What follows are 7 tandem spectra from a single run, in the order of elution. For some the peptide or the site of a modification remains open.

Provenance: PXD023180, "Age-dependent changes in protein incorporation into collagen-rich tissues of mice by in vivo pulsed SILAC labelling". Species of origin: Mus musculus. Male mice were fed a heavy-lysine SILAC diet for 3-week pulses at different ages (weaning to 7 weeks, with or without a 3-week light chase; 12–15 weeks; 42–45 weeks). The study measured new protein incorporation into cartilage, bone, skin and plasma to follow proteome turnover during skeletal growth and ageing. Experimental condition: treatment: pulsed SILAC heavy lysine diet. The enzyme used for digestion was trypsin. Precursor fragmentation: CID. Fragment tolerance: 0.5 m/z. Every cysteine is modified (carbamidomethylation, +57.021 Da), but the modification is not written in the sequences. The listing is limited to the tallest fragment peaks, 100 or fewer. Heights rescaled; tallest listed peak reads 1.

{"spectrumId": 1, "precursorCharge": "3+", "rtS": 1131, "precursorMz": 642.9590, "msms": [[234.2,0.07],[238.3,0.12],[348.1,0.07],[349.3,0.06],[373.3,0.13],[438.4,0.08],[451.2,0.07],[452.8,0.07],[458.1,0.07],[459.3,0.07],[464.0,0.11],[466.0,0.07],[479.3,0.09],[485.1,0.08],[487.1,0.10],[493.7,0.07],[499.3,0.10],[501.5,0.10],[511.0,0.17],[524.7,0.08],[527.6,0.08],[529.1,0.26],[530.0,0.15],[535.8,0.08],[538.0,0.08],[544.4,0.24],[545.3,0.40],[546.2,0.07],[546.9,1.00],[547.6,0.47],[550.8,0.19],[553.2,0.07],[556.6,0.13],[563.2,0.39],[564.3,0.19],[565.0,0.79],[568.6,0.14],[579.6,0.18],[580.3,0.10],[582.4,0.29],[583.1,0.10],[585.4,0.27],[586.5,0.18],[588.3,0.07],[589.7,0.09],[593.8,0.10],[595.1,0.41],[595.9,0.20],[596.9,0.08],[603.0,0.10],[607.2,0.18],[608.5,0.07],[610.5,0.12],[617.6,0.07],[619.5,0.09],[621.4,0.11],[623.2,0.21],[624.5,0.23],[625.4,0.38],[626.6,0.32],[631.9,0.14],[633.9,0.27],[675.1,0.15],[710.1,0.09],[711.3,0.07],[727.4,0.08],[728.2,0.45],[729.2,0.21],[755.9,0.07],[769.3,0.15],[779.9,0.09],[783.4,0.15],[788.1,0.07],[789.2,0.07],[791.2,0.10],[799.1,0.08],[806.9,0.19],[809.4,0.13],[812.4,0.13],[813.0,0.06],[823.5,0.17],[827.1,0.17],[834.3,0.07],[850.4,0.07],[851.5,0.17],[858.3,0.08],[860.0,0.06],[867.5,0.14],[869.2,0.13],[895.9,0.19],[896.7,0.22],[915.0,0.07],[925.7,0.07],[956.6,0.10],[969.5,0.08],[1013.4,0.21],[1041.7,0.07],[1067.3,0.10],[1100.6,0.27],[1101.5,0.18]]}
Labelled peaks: 728.2 [b9], 1100.6 [y11], 1013.4 [y10], 729.2 [b9 isotope], 550.8 [y11 2+], 1101.5 [y11 isotope], 823.5 [y18 2+], 675.1 [y6], 812.4 [y7], 869.2 [y8], 373.3 [y3], 779.9 [y17 2+], 727.4 [b17 2+ or y16-H2O 2+], 588.3 [y5], 850.4 [b19-H2O 2+]
Putative peptide: HGSSSGGSAVSGSGHSNTYGK[Label:13C(6)]
Probability: 99%
Other possibilities: none
Bond coverage: 10 of 20
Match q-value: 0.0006
Protein match: Hornerin (Hrnr, Q8VHD8)

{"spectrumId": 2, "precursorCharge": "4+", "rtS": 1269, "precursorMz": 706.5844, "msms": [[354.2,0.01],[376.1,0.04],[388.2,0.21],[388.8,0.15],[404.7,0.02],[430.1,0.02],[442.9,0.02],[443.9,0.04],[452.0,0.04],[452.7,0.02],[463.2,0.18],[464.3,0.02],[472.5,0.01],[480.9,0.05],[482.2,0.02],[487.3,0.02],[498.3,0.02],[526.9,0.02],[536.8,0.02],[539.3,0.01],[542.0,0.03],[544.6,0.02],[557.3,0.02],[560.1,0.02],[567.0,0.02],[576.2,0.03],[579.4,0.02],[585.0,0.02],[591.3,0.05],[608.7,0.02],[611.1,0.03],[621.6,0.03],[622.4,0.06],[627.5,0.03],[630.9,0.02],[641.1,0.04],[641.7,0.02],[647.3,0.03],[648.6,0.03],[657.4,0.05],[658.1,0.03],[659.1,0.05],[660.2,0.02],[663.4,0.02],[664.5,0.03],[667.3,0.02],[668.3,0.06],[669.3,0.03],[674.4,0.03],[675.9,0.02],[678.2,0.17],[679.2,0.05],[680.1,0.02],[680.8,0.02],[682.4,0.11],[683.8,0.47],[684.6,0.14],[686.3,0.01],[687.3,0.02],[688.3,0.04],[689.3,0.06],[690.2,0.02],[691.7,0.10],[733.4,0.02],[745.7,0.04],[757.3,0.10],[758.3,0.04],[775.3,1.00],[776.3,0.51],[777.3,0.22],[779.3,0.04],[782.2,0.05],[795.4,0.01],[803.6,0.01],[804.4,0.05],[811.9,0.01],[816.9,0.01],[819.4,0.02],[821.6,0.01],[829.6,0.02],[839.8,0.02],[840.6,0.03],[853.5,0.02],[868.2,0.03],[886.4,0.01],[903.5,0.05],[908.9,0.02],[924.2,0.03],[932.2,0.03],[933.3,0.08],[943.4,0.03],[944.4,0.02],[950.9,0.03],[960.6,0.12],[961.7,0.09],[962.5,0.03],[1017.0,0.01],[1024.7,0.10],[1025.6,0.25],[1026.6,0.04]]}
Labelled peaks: 775.3 [y8], 776.3 [y8 isotope], 683.8 [b20 3+], 388.2 [y8 2+], 463.2 [y5], 678.2 [y7], 960.6 [y10 or b19 2+], 691.7 [b13 2+], 757.3 [y8-H2O], 591.3 [y6], 679.2 [y7 isotope], 903.5 [y9], 376.1 [y4], 950.9 [y19 2+], 464.3 [y5 isotope]
Putative peptide: GRPQGPSQDSSRQ[Deamidated]PQAGQGQPSQSGSGR
Probability: 45%
Other possibilities: GRPQGPSQDSSRQPQ[Deamidated]AGQGQPSQSGSGR (30%); GRPQGPSQ[Deamidated]DSSRQPQAGQGQPSQSGSGR (10%); GRPQ[Deamidated]GPSQDSSRQPQAGQGQPSQSGSGR (10%)
Protein match: Filaggrin-2 (Flg2, Q2VIS4)

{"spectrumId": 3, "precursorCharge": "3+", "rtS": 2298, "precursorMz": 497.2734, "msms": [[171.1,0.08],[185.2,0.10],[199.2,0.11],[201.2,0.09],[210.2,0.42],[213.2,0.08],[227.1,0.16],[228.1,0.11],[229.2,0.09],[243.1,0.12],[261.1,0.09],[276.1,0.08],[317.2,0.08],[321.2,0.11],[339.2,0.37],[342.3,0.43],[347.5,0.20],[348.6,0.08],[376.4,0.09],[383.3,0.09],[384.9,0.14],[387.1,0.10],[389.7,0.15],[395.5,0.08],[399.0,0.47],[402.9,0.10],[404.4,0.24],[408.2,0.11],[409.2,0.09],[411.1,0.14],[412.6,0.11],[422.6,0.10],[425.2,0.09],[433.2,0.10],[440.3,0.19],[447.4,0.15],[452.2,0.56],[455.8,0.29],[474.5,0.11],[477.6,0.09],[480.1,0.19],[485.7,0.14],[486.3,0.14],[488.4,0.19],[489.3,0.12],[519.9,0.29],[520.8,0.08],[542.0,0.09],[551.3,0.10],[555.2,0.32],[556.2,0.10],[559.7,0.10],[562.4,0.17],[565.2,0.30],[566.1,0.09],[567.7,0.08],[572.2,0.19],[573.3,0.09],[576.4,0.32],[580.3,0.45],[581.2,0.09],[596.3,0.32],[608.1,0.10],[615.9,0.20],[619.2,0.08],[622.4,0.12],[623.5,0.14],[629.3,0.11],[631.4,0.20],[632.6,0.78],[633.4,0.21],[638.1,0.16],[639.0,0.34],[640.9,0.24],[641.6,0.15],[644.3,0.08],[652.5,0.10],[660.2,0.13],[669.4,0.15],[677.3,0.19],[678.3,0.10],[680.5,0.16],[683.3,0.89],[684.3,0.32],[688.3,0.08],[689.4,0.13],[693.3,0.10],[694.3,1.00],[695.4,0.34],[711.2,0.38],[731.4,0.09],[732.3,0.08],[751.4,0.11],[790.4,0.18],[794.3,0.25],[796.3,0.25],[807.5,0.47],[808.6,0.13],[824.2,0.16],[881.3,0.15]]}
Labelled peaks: 694.3 [y6], 683.3 [b6], 452.2 [y4], 807.5 [y7], 399.0 [b7 2+], 580.3 [y5], 342.3 [b6 2+], 210.2 [y2], 339.2 [y3], 695.4 [y6 isotope], 555.2 [b5], 576.4 [b10 2+], 684.3 [b6 isotope], 455.8 [b8 2+], 519.9 [b9 2+], 796.3 [b7], 404.4 [y7 2+], 640.9 [b11 2+ or y11-H2O 2+], 669.4 [b12 2+ or y12-H2O 2+], 808.6 [y7 isotope], 408.2 [b4], 321.2 [y3-H2O], 556.2 [b5 isotope], 581.2 [y5 isotope], 542.0 [y9 2+], 276.1 [b3-NH3]
Putative peptide: K[Label:13C(6)]GTDFQLNQLEGK[Label:13C(6)]
Probability: 99%
Other possibilities: none
Bond coverage: 8 of 12
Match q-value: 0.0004

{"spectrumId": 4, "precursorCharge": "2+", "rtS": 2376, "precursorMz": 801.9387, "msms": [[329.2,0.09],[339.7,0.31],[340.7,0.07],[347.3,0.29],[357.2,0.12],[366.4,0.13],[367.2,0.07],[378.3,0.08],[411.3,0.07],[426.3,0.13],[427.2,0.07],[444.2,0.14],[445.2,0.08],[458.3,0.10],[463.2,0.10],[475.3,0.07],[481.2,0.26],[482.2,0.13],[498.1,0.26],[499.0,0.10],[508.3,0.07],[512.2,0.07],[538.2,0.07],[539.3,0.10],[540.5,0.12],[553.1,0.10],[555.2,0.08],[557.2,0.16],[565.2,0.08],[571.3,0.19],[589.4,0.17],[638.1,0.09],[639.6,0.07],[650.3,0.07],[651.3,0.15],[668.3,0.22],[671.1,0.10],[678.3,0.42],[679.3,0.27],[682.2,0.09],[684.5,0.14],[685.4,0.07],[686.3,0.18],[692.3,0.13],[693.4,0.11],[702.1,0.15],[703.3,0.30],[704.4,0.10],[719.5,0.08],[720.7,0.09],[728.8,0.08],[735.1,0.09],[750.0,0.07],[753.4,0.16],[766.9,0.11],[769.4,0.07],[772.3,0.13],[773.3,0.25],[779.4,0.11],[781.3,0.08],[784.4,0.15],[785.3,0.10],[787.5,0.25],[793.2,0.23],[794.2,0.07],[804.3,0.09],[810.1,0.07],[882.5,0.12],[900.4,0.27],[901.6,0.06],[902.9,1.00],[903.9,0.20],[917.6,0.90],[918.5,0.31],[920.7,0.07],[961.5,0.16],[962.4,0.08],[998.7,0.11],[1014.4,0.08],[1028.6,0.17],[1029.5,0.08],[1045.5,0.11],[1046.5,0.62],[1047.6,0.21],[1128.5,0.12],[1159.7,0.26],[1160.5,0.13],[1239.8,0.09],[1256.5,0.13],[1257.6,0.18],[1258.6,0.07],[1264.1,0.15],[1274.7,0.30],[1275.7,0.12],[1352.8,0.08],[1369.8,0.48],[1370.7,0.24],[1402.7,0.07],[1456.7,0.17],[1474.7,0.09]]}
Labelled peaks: 917.6 [y8], 1046.5 [y9], 1369.8 [b12], 918.5 [y8 isotope], 703.3 [y6], 1274.7 [y11], 347.3 [y3], 900.4 [b8], 1159.7 [y10], 1370.7 [b12 isotope], 793.2 [precursor-H2O 2+], 668.3 [b6-H2O], 1047.6 [y9 isotope], 571.3 [y5-H2O or y10-H2O 2+], 686.3 [b6], 1456.7 [b13], 589.4 [y5], 1028.6 [y9-H2O], 557.2 [b5], 702.1 [y12 2+], 444.2 [b4], 426.3 [b4-H2O], 1275.7 [y11 isotope], 1128.5 [b10], 882.5 [b8-H2O], 539.3 [b5-H2O], 704.4 [y6 isotope], 329.2 [b3], 804.3 [y7], 1352.8 [b12-NH3], 1014.4 [b9], 475.3 [y4], 1402.7 [y12], 901.6 [b8 isotope]
Putative peptide: SLQDLQ[Deamidated]LTNNKISK
Probability: 95%
Other possibilities: none
Bond coverage: 12 of 13
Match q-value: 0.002
Protein match: Lumican (Lum, P51885)

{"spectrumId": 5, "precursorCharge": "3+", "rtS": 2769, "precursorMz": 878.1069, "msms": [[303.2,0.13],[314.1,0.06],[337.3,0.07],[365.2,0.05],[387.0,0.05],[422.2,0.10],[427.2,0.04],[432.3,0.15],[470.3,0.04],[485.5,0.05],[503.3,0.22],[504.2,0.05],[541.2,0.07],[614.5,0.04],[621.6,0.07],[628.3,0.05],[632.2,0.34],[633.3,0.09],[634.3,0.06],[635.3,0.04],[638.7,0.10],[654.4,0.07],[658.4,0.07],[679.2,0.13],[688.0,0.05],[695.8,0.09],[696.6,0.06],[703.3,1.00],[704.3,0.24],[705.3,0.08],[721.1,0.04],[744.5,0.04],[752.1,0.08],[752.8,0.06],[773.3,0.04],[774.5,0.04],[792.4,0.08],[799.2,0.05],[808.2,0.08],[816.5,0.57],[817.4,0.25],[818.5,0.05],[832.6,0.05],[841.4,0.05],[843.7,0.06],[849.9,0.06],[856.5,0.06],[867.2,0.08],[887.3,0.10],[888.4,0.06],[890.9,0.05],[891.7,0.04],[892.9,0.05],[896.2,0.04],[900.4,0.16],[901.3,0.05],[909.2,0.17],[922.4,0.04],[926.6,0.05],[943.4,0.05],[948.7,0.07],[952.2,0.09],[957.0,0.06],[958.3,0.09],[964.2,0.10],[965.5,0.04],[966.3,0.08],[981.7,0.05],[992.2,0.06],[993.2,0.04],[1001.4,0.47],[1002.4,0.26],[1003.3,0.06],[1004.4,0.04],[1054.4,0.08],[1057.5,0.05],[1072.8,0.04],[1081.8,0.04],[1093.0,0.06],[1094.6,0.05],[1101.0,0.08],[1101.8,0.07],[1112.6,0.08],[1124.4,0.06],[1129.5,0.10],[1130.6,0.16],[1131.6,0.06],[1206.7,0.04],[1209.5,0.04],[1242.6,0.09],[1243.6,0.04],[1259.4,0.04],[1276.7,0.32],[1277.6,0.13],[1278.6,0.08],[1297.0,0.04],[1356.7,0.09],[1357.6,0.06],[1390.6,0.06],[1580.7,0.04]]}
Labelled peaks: 703.3 [y6], 816.5 [y7], 1001.4 [y9], 632.2 [y5], 1002.4 [y9 isotope], 817.4 [y7 isotope], 704.3 [y6 isotope], 503.3 [y4], 432.3 [y3], 303.2 [y2], 679.2 [y12 2+], 887.3 [y8], 964.2 [b17 2+], 1129.5 [y10], 1242.6 [y11], 633.3 [y5 isotope], 1356.7 [y12], 658.4 [b6], 541.2 [b5-H2O], 1093.0 [y19 2+], 1357.6 [y12 isotope], 888.4 [y8 isotope], 504.2 [y4 isotope], 1243.6 [y11 isotope], 427.2 [b4-H2O]
Putative peptide: SEIDNVKKQCANLQNAIAEAEQR selected as M+3
Probability: 99%
Other possibilities: none
Bond coverage: 13 of 22
Protein match: Keratin, type II cytoskeletal 5 (Krt5, Q922U2)

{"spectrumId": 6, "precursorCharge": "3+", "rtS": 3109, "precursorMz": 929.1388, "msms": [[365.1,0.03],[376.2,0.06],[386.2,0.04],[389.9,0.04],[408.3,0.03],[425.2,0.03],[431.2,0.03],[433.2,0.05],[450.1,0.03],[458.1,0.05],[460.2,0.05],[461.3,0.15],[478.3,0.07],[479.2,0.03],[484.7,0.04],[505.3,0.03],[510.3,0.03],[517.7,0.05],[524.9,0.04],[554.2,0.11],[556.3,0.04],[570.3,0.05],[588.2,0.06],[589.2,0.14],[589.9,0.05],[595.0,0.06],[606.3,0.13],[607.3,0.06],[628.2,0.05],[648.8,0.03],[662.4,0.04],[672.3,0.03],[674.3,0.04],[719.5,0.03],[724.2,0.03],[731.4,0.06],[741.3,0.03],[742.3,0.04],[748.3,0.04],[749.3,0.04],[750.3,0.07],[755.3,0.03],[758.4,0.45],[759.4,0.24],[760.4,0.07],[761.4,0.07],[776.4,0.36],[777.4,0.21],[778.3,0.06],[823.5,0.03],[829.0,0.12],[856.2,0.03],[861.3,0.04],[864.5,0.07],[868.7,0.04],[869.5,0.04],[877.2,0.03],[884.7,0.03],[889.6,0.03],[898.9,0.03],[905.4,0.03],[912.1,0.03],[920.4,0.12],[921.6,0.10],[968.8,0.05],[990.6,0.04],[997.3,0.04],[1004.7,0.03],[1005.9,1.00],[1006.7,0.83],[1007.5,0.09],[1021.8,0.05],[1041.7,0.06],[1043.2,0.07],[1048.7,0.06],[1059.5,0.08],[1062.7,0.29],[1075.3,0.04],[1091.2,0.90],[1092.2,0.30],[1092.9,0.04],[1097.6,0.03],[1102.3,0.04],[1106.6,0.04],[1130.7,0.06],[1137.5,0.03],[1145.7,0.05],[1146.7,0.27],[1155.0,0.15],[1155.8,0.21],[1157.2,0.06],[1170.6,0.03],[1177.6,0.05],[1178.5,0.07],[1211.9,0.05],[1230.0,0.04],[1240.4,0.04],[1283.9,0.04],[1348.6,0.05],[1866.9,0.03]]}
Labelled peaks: 1005.9 [y22 2+], 758.4 [b8-H2O], 776.4 [b8], 759.4 [b8-H2O isotope], 777.4 [b8 isotope], 1155.0 [y25 2+], 589.2 [b6-NH3], 606.3 [b6], 920.4 [y10 or y20 2+], 554.2 [y6], 1059.5 [b11], 478.3 [b5], 750.3 [y8], 607.3 [b6 isotope], 588.2 [b6-H2O], 1130.7 [b12], 1348.6 [y15], 719.5 [b15 2+], 365.1 [b4]
Putative peptide: GYSGLQGLP[Oxidation]GLAGLHGDQGAP[Oxidation]GPVGPAGPR
Probability: 65%
Other possibilities: none

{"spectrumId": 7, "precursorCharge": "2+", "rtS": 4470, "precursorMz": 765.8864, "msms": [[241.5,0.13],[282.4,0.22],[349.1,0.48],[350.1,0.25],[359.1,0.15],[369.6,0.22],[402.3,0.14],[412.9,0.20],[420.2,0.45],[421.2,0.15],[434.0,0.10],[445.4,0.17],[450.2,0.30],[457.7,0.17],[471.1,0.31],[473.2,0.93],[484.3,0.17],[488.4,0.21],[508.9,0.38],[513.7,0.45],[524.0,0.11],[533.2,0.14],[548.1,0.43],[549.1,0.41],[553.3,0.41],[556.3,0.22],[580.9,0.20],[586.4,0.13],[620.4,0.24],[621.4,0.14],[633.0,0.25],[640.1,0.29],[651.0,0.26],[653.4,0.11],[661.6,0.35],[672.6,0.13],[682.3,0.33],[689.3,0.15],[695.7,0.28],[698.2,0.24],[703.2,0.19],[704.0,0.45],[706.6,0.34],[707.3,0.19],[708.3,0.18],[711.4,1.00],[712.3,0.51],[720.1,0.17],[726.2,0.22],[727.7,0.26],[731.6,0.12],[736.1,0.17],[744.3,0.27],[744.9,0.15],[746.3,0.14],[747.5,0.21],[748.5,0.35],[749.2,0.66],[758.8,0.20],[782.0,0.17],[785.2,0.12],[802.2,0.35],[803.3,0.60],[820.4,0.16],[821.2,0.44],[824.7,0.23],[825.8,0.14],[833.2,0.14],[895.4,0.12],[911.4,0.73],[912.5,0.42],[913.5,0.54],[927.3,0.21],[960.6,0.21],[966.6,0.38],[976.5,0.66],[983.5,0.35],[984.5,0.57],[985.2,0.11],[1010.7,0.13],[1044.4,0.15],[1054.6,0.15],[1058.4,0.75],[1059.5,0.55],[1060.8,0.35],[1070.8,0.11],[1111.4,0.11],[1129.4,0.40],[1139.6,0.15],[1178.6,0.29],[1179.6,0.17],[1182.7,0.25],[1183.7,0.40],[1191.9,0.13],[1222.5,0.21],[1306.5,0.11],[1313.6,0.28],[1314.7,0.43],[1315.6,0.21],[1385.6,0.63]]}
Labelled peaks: 711.4 [y6], 473.2 [b5], 1058.4 [y9], 911.4 [y8], 1059.5 [y9 isotope], 712.3 [y6 isotope], 349.1 [y3], 420.2 [y4], 548.1 [y5], 912.5 [y8 isotope], 1129.4 [y10], 983.5 [b9], 1313.6 [b12], 1182.7 [b11], 620.4 [b6], 412.9 [y7 2+], 707.3 [b7], 820.4 [b8], 689.3 [b7-H2O], 421.2 [y4 isotope], 402.3 [b4 or y4-H2O], 1111.4 [b10]
Putative peptide: [Carbamyl]-STGLAFSLYQAMAK
Probability: 80%
Other possibilities: none